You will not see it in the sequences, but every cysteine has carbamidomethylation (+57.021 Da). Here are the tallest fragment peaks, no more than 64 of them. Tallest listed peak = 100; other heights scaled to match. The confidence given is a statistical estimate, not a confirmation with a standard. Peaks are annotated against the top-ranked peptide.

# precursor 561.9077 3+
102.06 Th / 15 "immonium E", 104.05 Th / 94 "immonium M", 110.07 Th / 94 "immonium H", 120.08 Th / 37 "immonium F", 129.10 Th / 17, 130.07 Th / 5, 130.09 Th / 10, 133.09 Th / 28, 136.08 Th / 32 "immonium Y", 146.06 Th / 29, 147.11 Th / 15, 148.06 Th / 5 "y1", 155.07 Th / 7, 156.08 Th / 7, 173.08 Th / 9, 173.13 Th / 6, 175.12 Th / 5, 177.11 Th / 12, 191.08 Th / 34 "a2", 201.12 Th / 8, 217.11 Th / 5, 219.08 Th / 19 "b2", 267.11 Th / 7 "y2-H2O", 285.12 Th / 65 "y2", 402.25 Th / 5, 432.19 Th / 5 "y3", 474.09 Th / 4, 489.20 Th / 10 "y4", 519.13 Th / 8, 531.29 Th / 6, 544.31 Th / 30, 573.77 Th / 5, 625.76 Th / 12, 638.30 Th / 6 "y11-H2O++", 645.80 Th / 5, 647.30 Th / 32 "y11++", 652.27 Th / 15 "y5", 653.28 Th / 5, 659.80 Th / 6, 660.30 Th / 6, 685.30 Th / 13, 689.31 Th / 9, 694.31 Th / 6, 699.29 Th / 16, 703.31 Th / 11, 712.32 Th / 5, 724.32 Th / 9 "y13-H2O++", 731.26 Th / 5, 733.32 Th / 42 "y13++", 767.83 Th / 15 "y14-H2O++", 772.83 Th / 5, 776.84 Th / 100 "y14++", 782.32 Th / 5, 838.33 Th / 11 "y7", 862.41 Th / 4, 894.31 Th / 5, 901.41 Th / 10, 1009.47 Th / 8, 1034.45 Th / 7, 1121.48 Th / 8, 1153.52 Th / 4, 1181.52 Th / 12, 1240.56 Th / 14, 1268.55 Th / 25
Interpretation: MSGN[Deamidated]GRELGEYGFHE
Match probability: 99%
Modifications: deamidation on N4
Monoisotopic mass: 1682.6995 Da
Explained intensity: 60%
Bond coverage: 9 of 14
Species: Homo sapiens
Observed mass: 1682.701 Da
Residues whose order the peaks leave open: G3-N4, G5-L8, G9-E10

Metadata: The sample was sourced from Homo sapiens. Fragmentation method: HCD.